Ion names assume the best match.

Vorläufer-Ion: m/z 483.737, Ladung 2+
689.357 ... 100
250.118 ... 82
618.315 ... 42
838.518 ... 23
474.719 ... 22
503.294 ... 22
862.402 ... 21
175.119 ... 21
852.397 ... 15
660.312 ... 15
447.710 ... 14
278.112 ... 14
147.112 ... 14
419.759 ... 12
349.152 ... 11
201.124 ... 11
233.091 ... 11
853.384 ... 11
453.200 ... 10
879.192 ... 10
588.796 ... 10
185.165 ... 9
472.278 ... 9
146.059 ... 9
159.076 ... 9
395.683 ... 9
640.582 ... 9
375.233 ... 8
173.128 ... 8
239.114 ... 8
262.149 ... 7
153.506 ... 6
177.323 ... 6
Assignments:
m/z 175.12: y1 +R
m/z 262.15: y2 +S
m/z 375.23: y3 +I
m/z 503.29: y4 +Q
m/z 618.32: y5 +D
m/z 689.36: y6 +A
m/z 278.11: b2 +NY
m/z 349.15: b3 +A
m/z 250.12: a2
m/z 173.13: internal IS-CO
m/z 201.12: internal IS
Call: NYADQISR, 99%
Formula: C40H63N13O15
Calculated mass: 965.4567 Da
Matched intensity: 55%
Backbone bonds with an ion: 6 of 7
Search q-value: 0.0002
Precursor neutral mass: 965.459 Da

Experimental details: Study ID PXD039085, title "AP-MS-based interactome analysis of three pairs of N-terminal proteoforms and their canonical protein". The sample was sourced from Homo sapiens. Proteolysis: trypsin. How were the spectra acquired? On Q Exactive HF, using HCD.